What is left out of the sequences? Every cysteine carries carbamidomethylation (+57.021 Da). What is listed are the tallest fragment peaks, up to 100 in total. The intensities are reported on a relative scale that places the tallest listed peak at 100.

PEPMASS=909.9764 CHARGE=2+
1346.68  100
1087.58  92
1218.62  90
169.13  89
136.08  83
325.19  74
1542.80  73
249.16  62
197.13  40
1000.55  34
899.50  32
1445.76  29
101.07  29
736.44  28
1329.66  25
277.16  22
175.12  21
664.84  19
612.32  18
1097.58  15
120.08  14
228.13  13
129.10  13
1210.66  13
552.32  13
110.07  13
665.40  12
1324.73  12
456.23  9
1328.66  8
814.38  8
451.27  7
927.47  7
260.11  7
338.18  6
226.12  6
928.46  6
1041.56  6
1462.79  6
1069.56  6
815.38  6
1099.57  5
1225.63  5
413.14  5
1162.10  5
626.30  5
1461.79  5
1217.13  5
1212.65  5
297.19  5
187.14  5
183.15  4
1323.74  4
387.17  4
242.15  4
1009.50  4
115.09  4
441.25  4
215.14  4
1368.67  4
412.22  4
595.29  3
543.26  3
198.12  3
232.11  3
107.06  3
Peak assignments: 101.07 imm Q | 136.08 imm Y | 169.13 int(PV-CO) | 175.12 y1 | 187.14 int(LT-CO) | 197.13 int(PV) | 215.14 int(LT) | 228.13 int(VQ) | 232.11 int(QM-CO) | 249.16 a2 | 260.11 int(QM) | 277.16 b2 | 325.19 int(PVQ) | 338.18 y2 | 441.25 y7-H2O 2+ | 451.27 y3 | 456.23 int(PVQM) | 543.26 int(PVQMS) | 552.32 y4 | 664.84 y11-H2O 2+ | 665.40 y5 | 736.44 y6 | 899.50 y7 | 1000.55 y8 | 1087.58 y9 | 1218.62 y10 | 1328.66 y11-H2O | 1329.66 y11-NH3 | 1346.68 y11 | 1445.76 y12 | 1542.80 y13
Putative peptide: YIPVQMSTYALTLYR (0.99)
Chemical formula: C85H131N19O23S
Monoisotopic mass: 1817.9386 Da
Error: -0.2 ppm
Matched intensity: 81%
Backbone bonds with an ion: 13 of 14
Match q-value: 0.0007

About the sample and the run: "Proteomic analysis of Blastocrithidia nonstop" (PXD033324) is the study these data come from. Proteins were proteolysed with trypsin. MS2 spectra: HCD, acquired on LTQ Orbitrap Elite.